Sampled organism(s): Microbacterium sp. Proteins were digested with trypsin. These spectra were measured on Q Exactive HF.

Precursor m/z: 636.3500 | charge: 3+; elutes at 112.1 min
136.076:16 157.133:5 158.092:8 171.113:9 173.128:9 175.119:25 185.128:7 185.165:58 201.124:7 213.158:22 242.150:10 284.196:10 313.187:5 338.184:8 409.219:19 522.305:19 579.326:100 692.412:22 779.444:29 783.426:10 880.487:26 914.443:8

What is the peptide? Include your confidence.
LVALQEEMLTSLGLAYR
Confidence in the match: near certain, 99%

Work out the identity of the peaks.
y5 = 579.33, a2 = 185.17, y7 = 779.44, y8 = 880.49, y1 = 175.12, b2 = 213.16, y6 = 692.41, y4 = 522.31, y3 = 409.22, imm Y = 136.08, b7 = 783.43, b3 = 284.20, int. LQ = 242.15, int. SL-28 = 173.13, int. VA = 171.11, y1-17 = 158.09, y2 = 338.18, int. SL = 201.12, int. AL = 185.13, int. AL-28 = 157.13, int. ALQ = 313.19

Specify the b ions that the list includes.
b2, b3 and b7.

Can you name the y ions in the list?
y1, y2, y3, y4, y5, y6, y7 and y8.